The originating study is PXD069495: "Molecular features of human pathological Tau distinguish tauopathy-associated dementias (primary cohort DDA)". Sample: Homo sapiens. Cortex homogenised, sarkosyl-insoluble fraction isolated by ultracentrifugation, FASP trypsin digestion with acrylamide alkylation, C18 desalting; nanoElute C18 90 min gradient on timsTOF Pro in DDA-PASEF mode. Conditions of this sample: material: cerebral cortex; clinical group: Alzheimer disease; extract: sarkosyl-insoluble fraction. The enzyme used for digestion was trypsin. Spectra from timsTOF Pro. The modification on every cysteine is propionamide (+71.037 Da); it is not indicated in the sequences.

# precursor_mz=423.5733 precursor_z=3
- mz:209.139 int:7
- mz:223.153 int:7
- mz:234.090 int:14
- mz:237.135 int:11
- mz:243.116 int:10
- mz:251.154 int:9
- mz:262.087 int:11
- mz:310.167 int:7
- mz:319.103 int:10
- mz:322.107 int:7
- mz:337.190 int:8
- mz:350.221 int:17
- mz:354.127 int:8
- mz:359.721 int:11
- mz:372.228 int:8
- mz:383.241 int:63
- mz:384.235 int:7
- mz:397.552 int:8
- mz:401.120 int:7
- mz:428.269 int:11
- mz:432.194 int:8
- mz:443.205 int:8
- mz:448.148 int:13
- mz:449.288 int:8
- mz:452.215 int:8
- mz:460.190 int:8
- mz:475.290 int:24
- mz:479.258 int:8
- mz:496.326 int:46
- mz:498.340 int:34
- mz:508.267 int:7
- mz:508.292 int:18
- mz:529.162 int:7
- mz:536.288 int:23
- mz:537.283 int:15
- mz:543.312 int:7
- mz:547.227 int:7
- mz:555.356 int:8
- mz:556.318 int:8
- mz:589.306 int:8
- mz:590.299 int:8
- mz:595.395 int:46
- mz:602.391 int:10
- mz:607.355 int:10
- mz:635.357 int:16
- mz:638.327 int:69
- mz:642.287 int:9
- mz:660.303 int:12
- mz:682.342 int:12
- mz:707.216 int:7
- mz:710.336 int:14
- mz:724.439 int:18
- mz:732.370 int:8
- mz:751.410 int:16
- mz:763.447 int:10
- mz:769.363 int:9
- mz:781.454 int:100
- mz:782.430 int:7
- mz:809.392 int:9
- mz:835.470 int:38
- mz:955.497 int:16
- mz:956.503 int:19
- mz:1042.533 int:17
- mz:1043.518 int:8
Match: ILSCGEVIHVK - secure
Modified residues: only the fixed ones; Molecular formula: C56H97N15O16S; Calculated mass: 1267.6958 Da; Backbone bonds with an ion: 7 of 10; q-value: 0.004; Neutral mass: 1267.698 Da; Residues whose order the peaks leave open: H9-K11
Labelled peaks: 350.221 int. VIH | 383.241 y3 | 432.194 int. LSCG | 448.148 int. SCGE | 449.288 int. VIHV | 460.190 int. CGEV | 496.326 y4 | 595.395 y5 | 724.439 y6 | 763.447 y7-H2O | 781.454 y7 | 955.497 y8 | 956.503 y8 13C | 1042.533 y9